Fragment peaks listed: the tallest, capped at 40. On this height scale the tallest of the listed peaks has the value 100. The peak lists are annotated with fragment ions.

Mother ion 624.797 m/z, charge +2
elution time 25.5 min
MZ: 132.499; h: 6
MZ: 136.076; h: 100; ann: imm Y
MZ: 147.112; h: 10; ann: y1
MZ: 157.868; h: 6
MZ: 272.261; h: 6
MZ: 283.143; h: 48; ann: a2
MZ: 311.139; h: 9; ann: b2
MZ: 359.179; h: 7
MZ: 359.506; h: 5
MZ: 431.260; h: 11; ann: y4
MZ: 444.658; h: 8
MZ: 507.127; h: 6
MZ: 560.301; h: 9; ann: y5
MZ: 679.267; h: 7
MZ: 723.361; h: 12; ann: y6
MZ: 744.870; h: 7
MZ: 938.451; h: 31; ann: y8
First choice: YFTNYENGIK (high, 99%)
Modifications: none; Elemental formula: C58H81N13O18; Calculated mass: 1247.5823 Da; Cleavage: one end was not made by the enzyme

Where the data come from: Experimental condition: organism: Plasmodium falciparum. Digestion enzyme: trypsin. Ions fragmented via HCD.